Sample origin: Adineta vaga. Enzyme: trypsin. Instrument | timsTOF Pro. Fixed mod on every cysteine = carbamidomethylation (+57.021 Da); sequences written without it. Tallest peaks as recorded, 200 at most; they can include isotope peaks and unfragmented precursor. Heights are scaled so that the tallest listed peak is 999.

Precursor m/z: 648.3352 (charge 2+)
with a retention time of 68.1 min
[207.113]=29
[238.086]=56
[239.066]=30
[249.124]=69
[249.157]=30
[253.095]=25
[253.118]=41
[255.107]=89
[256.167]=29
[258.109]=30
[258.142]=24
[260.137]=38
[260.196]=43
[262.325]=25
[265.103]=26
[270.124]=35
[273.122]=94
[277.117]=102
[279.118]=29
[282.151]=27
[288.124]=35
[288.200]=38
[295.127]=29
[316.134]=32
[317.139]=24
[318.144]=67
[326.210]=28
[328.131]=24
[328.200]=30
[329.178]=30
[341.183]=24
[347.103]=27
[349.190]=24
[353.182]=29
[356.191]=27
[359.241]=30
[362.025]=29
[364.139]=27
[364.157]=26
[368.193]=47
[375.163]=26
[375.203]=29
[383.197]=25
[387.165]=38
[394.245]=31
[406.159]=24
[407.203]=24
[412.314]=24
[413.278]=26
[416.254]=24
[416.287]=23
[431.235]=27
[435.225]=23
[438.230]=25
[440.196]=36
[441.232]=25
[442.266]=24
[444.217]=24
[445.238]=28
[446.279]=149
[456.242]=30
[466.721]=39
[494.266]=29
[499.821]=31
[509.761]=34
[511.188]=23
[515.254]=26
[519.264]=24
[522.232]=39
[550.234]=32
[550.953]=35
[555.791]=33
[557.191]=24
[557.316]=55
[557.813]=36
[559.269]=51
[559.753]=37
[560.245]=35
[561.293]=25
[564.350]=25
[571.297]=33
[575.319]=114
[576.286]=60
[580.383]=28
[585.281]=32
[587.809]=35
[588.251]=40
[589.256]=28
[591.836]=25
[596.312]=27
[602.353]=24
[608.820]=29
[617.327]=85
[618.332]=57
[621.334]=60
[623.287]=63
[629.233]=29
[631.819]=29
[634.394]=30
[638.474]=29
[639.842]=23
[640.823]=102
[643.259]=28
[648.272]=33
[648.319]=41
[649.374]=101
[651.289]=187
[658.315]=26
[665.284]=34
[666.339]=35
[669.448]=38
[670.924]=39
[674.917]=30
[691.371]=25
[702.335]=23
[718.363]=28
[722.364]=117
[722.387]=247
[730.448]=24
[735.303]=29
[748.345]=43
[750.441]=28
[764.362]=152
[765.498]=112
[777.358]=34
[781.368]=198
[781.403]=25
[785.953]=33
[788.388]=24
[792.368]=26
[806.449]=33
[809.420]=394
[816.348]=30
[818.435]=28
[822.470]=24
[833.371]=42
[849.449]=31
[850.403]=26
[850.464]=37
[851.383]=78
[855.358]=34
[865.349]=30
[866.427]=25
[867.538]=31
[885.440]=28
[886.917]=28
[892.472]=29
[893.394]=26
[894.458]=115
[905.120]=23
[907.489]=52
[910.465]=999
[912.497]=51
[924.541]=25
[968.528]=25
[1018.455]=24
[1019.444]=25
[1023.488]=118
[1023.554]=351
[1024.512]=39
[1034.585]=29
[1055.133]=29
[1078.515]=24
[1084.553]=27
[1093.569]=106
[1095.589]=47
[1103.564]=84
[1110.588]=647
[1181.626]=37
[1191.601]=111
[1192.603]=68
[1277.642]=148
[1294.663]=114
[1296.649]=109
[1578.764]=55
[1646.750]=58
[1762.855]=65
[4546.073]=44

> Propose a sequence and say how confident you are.
NASITSFEWLK
Match confidence: 99%
Also possible: nothing close

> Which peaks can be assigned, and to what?
249.124 is int(FE-CO) | 255.107 is b3-H2O | 260.196 is y2 | 273.122 is b3 | 277.117 is int(FE) | 353.182 is y5-NH3^2 | 368.193 is b4-H2O | 446.279 is y3 | 550.234 is int(SFEW) | 555.791 is y9^2 | 557.316 is y4-H2O | 575.319 is y4 | 576.286 is int(FEWL) | 722.387 is y5 | 809.420 is y6 | 833.371 is b8-NH3 | 850.403 is b8 | 892.472 is y7-H2O | 910.465 is y7 | 1018.455 is b9-H2O | 1019.444 is b9-NH3 | 1023.554 is y8 | 1093.569 is y9-NH3 | 1110.588 is y9 | 1181.626 is y10

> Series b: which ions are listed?
b3 and b8.

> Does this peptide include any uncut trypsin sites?
Missed sites: 0.